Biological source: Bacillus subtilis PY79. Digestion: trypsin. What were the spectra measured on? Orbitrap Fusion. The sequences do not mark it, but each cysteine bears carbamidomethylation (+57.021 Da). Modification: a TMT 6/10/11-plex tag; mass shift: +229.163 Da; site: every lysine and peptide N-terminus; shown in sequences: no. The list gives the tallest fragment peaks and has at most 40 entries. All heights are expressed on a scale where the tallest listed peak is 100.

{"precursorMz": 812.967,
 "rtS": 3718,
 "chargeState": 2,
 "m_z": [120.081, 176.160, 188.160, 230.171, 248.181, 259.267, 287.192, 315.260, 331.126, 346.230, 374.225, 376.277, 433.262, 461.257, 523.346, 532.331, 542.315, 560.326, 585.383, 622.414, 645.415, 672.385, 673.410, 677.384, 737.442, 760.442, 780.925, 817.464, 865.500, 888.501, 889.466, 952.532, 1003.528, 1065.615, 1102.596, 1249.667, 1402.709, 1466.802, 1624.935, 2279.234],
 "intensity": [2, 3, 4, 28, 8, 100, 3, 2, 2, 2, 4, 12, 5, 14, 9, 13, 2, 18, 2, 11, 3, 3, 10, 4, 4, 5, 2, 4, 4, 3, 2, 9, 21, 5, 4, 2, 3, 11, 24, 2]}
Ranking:
- GSSVISGADVFK - very high, 99%
Modifications: only the fixed ones; Molecular formula: C67[13C]8H123N15[15N]2O22; Theoretical neutral mass: 1623.9238 Da; Share of listed intensity explained: 60%; Source protein: Alanine--tRNA ligase (alaS, O34526); Protein positions: 383-394
Assigned peaks:
120.081 → immonium F
230.171 → intact tag
287.192 → b1
331.126 → int SGAD
346.230 → a2
374.225 → b2
376.277 → y1
433.262 → a3
461.257 → b3
523.346 → y2
532.331 → a4
542.315 → b4-18
560.326 → b4
622.414 → y3
645.415 → a5
673.410 → b5
737.442 → y4
760.442 → b6
817.464 → b7
865.500 → y6
888.501 → b8
952.532 → y7
1003.528 → b9
1065.615 → y8
1102.596 → b10
1249.667 → b11
1624.935 → p